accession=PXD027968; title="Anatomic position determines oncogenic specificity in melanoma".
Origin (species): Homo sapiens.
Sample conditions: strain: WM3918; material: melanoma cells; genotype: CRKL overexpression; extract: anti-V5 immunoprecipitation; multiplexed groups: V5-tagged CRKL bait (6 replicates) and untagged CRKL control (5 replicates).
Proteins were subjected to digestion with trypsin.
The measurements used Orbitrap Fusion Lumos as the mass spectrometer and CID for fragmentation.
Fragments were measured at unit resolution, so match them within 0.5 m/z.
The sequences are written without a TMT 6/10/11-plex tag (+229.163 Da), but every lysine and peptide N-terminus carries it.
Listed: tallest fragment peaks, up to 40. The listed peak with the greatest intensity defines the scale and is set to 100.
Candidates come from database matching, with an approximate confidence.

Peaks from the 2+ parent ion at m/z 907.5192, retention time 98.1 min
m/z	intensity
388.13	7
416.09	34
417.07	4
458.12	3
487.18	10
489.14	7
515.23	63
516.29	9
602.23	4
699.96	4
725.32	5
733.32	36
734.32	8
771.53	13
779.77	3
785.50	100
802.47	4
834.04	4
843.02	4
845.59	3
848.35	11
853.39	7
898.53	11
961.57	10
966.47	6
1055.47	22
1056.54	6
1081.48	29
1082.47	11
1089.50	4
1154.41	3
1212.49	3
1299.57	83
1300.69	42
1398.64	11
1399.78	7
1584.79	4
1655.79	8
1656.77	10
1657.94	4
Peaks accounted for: b9^2 at 785.50 | y9 at 1299.57 | b2 at 515.23 | y9+i at 1300.69 | y4 at 733.32 | b1 at 416.09 | b7 at 1081.48 | b7+i at 1082.47 | y10 at 1398.64 | precursor-18^2 at 898.53 | y5 at 848.35 | y6 at 961.57 | a2 at 487.18 | b2+i at 516.29 | y4+i at 734.32 | b5 at 853.39 | y10+i at 1399.78 | a1 at 388.13 | b6 at 966.47 | b4 at 725.32 | y7 at 1089.50 | b1+i at 417.07 | y3 at 602.23 | y10^2 at 699.96 | b10^2 at 834.04 | b8 at 1212.49
What it could be:
- WVPLQIDMKPE 99%
PTMs: only the fixed ones
Calculated monoisotopic mass: 1813.0214 Da
Intensity explained: 85%
Bond coverage: 9 of 10
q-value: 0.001
From protein: La-related protein 1 (LARP1, Q6PKG0)
Location: 252-262
Measured neutral mass: 1813.024 Da
Specificity: one end was not made by the enzyme